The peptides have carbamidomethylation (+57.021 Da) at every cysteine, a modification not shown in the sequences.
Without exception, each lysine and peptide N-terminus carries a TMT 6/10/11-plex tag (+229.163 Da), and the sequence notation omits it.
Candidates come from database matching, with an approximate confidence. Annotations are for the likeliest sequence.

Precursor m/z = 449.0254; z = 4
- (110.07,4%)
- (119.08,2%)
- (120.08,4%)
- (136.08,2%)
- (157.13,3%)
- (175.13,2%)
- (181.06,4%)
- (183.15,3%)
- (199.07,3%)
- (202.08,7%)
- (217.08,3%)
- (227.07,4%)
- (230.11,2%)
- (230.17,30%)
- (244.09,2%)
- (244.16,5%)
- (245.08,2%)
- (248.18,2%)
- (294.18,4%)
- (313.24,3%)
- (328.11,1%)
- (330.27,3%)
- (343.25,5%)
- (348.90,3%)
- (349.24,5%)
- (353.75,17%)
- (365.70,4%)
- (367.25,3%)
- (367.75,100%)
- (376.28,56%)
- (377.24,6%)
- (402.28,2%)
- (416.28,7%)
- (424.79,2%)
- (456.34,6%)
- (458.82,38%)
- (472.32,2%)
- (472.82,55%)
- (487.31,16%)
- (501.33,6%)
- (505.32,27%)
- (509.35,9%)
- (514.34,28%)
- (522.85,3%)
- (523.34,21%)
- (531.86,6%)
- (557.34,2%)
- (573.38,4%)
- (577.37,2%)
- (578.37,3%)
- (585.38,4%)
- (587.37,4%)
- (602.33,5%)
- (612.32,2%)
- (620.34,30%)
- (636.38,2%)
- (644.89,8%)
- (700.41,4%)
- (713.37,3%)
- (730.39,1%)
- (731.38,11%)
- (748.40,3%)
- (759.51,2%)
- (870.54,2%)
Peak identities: 376.28 y1; 505.32 y2; 620.34 y3; 748.40 y4; 377.24 b1; 367.75 b2(2+); 416.28 b3(2+); 472.82 b4(2+); 523.34 b5(2+); 587.37 b6(2+); 644.89 b7(2+); 487.31 y2-H2O; 244.16 y2-H2O(2+); 602.33 y3-H2O; 730.39 y4-H2O; 731.38 y4-NH3; 365.70 y4-H2O(2+); 514.34 b5-H2O(2+); 578.37 b6-H2O(2+); 636.38 b7-NH3(2+); 700.41 b8-H2O(2+); 349.24 a1; 217.08 int(DE-CO); 227.07 int(DE-H2O); 230.11 int(TQ); 244.09 int(QD); 245.08 int(DE); 120.08 imm F; 230.17 cleaved tag
Interpretation: FKPLTQDEK [99%]
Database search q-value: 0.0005 | Neutral mass: 1792.072 Da

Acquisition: This sample is of Chryseobacterium sp. P567 origin. Digested with trypsin. Instrument and fragmentation method: Orbitrap Exploris 480, HCD.